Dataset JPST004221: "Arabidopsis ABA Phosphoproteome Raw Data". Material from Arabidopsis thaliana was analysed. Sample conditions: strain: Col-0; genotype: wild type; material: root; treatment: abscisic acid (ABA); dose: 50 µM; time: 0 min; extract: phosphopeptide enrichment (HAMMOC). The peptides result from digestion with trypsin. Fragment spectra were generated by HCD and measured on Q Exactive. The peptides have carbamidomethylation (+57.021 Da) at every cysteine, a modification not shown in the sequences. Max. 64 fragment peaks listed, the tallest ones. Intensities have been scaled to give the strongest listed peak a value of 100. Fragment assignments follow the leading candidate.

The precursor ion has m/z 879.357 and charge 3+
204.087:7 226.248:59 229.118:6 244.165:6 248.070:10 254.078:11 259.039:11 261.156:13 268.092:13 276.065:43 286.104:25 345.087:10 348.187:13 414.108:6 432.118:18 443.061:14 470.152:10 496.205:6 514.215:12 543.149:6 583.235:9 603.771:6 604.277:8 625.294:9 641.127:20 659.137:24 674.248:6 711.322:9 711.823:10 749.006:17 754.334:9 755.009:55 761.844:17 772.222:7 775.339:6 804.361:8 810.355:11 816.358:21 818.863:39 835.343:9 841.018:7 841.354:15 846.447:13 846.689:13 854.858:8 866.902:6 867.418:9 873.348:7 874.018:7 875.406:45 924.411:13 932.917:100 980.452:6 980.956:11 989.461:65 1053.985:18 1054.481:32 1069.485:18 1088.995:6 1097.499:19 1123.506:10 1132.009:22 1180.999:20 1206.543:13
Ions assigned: 261.156: y2+ +NK | 348.187: y3+ +S | 625.294: y5+ +NY | 754.334: y6+ +E | 867.418: y7+ +I | 1069.485: y9+ +SD | 1206.543: y10+ +H | 603.771: y10++ | 711.322: y12++ +SQ | 761.844: y13++ +T | 818.863: y14++ +N | 875.406: y15++ +L | 932.917: y16++ +D | 989.461: y17++ +I | 1053.985: y18++ +E | 1097.499: y19++ +S | 1180.999: y20++ +S[+79.9663] | 276.065: b2+ +DC | 443.061: b3+ +S[+79.9663] | 659.137: b5+ +SE | 772.222: b6+ +I | 810.355: y14-NH3++ | 866.902: y15-NH3++ | 924.411: y16-NH3++ | 980.452: y17-H2O++ | 980.956: y17-NH3++ | 1088.995: y19-NH3++ | 1132.009: y20-H3PO4++ | 345.087: b3-H3PO4+ | 432.118: b4-H3PO4+ | 641.127: b5-H2O+ | 674.248: b6-H3PO4+ | 248.070: a2+ | 846.689: p-H3PO4+++ | 873.348: p-H2O+++ | 229.118: internal ID | 604.277: y10++ isotope | 711.823: y12++ isotope | 1054.481: y18++ isotope
Candidate: DCS[+79.9663]SEIDLNTSQHSDIENYSNK, confident, 98%
PTMs: phosphorylation on S3
Chemical formula: C102H159N30O48PS
Calculated mass: 2635.0381 Da
Bond coverage: 16 of 21